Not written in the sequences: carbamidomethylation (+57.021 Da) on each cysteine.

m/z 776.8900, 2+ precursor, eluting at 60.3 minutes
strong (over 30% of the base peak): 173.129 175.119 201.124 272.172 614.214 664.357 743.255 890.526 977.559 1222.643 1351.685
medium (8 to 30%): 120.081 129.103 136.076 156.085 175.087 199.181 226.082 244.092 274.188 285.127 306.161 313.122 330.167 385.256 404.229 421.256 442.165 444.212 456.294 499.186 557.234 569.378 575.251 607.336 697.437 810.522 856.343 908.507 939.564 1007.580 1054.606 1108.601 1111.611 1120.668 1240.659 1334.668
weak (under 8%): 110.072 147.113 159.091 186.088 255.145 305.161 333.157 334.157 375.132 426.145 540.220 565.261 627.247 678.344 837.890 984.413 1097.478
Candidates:
1) TVENMSIIGWFVR isolated at M+1, probability 90%
Modified residues: none
Elemental formula: C71H110N18O19S
Monoisotopic mass: 1550.7915 Da
Intensity explained: 56%
Bonds covered: 10 of 12
Protein: 1-acyl-sn-glycerol-3-phosphate acyltransferase beta (AGPAT2, O15120)
Protein positions: 56-68
Measured neutral mass: 1551.765 Da (M+1 peak)
Peak annotations: 175.119 -> y1, 274.188 -> y2, 421.256 -> y3, 607.336 -> y4, 664.357 -> y5, 890.526 -> y7, 977.559 -> y8, 1108.601 -> y9, 1222.643 -> y10, 1351.685 -> y11, 201.124 -> b2, 330.167 -> b3, 444.212 -> b4, 575.251 -> b5, 404.229 -> y3-NH3, 1334.668 -> y11-NH3, 173.129 -> a2, 226.082 -> internal EN-H2O, 244.092 -> internal EN, 306.161 -> internal WF-CO, 334.157 -> internal WF, 375.132 -> internal ENM, 120.081 -> immonium F, 159.091 -> immonium W

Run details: organism=Homo sapiens. Digestion protease: trypsin. For these spectra the fragmentation method was HCD.